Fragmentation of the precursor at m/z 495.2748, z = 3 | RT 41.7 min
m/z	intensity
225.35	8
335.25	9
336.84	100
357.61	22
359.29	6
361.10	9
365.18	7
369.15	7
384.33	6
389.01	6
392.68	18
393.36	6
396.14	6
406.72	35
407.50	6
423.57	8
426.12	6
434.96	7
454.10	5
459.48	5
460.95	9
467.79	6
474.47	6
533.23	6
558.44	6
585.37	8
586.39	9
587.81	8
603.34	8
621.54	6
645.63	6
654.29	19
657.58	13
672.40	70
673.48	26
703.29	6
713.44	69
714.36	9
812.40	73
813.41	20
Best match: [+57.0215]-IAREEGVPTLWR
Confidence: moderate
Identified fragments: 361.10 = y2; 474.47 = y3; 672.40 = y5; 336.84 = y5++; 657.58 = y11++; 713.44 = b6; 357.61 = b6++; 812.40 = b7; 406.72 = b7++; 654.29 = y5-H2O; 673.48 = y5 13C; 714.36 = b6 13C; 813.41 = b7 13C

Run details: The sample analysed here came from Mus musculus. Recorded for this sample: material: heart ventricle lysate. Protein digestion was performed with trypsin. The peptide ions were fragmented by CID; the mass spectrometer was LTQ Orbitrap Discovery. Expect fragment mass errors of up to 0.5 m/z.